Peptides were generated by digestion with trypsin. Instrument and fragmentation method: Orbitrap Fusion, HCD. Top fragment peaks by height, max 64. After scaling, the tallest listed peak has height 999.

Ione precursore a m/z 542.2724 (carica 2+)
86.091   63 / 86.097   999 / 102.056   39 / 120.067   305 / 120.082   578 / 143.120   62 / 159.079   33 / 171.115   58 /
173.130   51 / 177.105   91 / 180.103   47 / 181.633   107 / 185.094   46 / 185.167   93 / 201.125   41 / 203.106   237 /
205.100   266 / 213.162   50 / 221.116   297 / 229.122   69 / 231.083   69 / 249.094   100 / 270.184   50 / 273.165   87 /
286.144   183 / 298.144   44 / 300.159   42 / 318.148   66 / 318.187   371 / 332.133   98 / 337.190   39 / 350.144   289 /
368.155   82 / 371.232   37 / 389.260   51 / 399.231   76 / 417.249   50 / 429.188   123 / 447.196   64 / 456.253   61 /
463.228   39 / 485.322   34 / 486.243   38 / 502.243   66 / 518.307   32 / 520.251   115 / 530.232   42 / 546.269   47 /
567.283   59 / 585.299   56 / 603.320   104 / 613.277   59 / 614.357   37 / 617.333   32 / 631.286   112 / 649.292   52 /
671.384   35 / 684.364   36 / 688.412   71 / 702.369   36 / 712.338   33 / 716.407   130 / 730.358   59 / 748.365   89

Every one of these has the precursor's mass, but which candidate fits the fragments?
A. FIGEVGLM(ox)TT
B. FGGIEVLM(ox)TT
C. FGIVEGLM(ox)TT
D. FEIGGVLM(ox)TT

FGIVEGLM(ox)TT (C). Count of matched b and y ions: 6 for A, 6 for B, 8 for C and 5 for D.

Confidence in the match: 99%
Peak labels: 120.067 y(1) | 221.116 y(2) | 368.155 y(3) | 205.100 b(2) | 318.187 b(3) | 417.249 b(4) | 603.320 b(6) | 716.407 b(7) | 102.056 y(1)-H2O | 203.106 y(2)-H2O | 350.144 y(3)-H2O | 463.228 y(4)-H2O | 520.251 y(5)-H2O | 649.292 y(6)-H2O | 748.365 y(7)-H2O | 177.105 a(2) | 389.260 a(4) | 688.412 a(7) | 143.120 internal GI-CO | 171.115 internal GI | 185.167 internal IV-CO | 201.125 internal VE-CO | 213.162 internal IV | 229.122 internal VE | 231.083 internal M(ox)T-H2O | 249.094 internal M(ox)T | 270.184 internal GIV | 286.144 internal VEG | 300.159 internal EGL | 399.231 internal GIVE | 447.196 internal EGLM(ox) | 86.097 immonium L/I | 120.082 immonium F